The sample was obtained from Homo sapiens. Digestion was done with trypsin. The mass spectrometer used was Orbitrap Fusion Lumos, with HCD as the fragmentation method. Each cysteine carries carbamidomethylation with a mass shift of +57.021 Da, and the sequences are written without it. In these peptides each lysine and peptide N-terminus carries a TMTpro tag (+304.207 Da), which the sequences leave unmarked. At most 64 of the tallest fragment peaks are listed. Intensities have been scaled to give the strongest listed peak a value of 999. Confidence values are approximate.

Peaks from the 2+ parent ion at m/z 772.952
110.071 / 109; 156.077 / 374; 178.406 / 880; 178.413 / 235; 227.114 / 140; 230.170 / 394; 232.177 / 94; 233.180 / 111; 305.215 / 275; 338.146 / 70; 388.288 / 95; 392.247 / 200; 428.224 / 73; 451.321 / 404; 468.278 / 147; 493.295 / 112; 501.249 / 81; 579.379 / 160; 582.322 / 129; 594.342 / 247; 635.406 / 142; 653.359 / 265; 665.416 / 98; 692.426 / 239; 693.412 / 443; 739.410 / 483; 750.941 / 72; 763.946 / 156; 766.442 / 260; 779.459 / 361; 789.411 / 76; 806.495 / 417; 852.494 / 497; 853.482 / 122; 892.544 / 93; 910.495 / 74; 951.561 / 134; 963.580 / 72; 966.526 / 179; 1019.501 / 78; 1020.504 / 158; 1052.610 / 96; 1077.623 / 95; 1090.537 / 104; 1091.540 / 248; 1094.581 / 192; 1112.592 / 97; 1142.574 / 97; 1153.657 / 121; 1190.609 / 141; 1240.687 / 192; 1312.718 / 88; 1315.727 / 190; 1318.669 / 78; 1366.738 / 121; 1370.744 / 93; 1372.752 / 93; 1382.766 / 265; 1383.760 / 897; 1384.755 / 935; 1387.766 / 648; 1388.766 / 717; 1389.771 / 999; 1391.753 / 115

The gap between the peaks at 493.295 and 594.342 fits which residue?
Observed difference: 101.047. Matching residue: threonine (T). Residue mass: 101.048.

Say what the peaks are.
305.215: tag ion; 392.247: b1+; 451.321: y1+; 493.295: b2+; 501.249: int. VLCQ; 579.379: y2+; 594.342: b3+; 665.416: a4+; 693.412: b4+; 739.410: y3+; 763.946: parent-H2O++; 806.495: b5+; 852.494: y4+; 951.561: y5+; 966.526: b6+; 1052.610: y6+; 1094.581: b7+; 1153.657: y7+

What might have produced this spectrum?
STTVLCQK (confidence 0.99)